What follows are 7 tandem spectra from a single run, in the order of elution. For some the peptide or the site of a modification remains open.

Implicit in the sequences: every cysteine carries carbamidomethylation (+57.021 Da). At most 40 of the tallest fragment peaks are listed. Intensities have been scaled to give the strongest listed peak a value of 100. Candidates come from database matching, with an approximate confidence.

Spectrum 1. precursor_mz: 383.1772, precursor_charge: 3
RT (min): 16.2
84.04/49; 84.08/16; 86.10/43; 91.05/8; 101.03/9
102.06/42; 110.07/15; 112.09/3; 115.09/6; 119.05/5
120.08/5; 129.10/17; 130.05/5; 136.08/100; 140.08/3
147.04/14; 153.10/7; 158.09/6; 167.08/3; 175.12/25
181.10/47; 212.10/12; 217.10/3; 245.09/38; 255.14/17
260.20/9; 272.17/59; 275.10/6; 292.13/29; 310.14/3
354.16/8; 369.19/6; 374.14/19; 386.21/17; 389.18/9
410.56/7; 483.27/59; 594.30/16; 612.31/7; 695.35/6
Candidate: YQPM[Oxidation]EPNPR, probability 0.99
Peak identities:
imm Y 136.08
y2 272.17
y4 483.27
imm E-18 84.04
imm E 102.06
int PM[Oxidation] 245.09
b2 292.13
y1 175.12
int PM[Oxidation]E 374.14
y3 386.21
y2-17 255.14
y5-18 594.30
int PN 212.10
b3 389.18
y5 612.31
b2-17 275.10
y3-17 369.19
y1-17 158.09
y6-64 695.35
imm R-17 112.09
int PM[Oxidation]-28 217.10

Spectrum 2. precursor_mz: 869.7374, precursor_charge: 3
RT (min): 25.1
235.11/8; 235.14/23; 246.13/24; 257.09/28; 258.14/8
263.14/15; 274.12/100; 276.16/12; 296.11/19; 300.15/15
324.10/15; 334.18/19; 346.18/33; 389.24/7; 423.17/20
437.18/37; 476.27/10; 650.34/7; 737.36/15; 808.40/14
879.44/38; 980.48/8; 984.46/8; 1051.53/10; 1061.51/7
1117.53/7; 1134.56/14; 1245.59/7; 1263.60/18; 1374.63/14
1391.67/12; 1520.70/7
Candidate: unidentified

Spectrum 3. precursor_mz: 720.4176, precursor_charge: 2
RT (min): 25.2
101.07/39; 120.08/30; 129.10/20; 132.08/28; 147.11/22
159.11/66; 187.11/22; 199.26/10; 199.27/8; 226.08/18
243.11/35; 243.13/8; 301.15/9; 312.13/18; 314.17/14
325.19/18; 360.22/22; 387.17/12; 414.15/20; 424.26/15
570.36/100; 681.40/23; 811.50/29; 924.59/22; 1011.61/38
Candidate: no peptide assigned

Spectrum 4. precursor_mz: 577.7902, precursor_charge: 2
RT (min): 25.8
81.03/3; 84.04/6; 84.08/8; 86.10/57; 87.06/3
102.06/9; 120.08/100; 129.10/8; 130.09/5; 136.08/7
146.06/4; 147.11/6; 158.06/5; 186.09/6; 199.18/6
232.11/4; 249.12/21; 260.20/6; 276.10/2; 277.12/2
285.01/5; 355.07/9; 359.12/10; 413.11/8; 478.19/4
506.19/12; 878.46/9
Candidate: unidentified

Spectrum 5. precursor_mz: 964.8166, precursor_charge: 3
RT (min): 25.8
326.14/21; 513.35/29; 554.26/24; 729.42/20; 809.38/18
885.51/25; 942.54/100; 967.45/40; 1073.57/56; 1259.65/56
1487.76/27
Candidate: KLM[Oxidation]EQYGTPNNIDIWMGGVSEPLKR, probability 0.90
Peak identities:
y9 942.54
y10 1073.57
y11 1259.65
b8 967.45
y4 513.35
y13 1487.76
y8 885.51
int PNNID 554.26
int PNN 326.14
y6 729.42
b6 809.38

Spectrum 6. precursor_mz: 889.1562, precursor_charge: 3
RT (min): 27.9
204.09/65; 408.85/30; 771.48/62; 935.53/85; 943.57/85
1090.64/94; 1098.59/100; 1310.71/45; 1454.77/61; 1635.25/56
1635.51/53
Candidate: VPPRIDSGLYLGSGYFTAIQNLRK, probability 0.90
Peak identities:
b10 1098.59
y9 1090.64
y8 943.57
b9 935.53
y6 771.48
y13 1454.77
y11 1310.71

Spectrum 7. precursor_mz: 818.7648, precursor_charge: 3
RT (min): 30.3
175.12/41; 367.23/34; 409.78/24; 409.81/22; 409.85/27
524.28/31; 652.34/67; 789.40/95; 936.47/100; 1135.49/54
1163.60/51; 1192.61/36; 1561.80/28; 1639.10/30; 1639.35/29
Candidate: [Acetyl]-TKLEEHLEGIVNIFHQYSVR, probability 0.90
Peak identities:
y7 936.47
y6 789.40
y5 652.34
y9 1163.60
y1 175.12
b3-18 367.23
y4 524.28

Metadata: Sample source (organism): Homo sapiens. Sample conditions: material: neutrophil extracellular trap proteins (nuclease-released); treatment: PMA (phorbol 12-myristate 13-acetate); dose: 50 nM; time: 4 h stimulation; medium: RPMI 1640 with 2% human AB serum. Digestion protease: trypsin. Instrument | Q Exactive.